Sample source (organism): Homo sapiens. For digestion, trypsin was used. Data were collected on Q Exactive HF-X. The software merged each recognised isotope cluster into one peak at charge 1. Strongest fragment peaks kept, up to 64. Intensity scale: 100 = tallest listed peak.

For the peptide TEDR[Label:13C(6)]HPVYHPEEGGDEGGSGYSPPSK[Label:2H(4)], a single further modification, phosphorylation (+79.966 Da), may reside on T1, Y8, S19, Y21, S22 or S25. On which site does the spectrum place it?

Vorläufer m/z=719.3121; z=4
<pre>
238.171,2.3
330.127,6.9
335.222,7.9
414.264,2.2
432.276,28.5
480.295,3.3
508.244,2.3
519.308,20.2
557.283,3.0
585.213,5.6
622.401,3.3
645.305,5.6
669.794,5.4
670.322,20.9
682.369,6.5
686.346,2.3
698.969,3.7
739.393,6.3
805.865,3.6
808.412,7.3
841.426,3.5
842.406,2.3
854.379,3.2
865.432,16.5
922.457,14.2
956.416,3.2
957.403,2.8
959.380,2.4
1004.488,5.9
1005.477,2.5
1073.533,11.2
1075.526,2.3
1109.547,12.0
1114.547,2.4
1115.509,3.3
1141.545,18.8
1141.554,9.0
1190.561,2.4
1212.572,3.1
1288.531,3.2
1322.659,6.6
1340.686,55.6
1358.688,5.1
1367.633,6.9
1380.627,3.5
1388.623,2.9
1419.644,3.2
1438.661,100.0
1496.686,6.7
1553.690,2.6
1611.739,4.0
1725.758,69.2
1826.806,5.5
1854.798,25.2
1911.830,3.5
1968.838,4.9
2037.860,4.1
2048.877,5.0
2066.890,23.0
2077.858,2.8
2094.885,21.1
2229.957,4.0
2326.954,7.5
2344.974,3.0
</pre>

The site is S19, that is, TEDR[Label:13C(6)]HPVYHPEEGGDEGGS[Phospho]GYSPPSK[Label:2H(4)]. y6 at 682.369 and y7 at 739.393 can be explained by S19 but not by Y21. When tested against y5 at 519.308, y6 at 682.369 and y7 at 739.393, the placement at S19 holds and the placement at S22 does not. The modification must be on S19, not on S25, to fit y3 at 335.222, y4 at 432.276 and y5 at 519.308.

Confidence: confident, 99%
Identified fragments:
- 238.171: y2
- 335.222: y3
- 414.264: y4-H2O
- 432.276: y4
- 508.244: b4
- 519.308: y5
- 585.213: int. PEEGGD
- 645.305: b5
- 682.369: y6
- 739.393: y7
- 805.865: b14 2+
- 808.412: y8-H3PO4
- 841.426: b7
- 854.379: b15-H2O 2+
- 865.432: y9-H3PO4
- 922.457: y10-H3PO4
- 956.416: b17 2+
- 1004.488: b8
- 1141.545: b9
- 1367.633: b11
- 1496.686: b12
- 1553.690: b13
- 1725.758: b15
- 1826.806: a16
- 1854.798: b16
- 1911.830: b17
- 1968.838: b18
- 2037.860: b19-H3PO4
- 2094.885: b20-H3PO4
- 2229.957: y21
- 2344.974: b22-H3PO4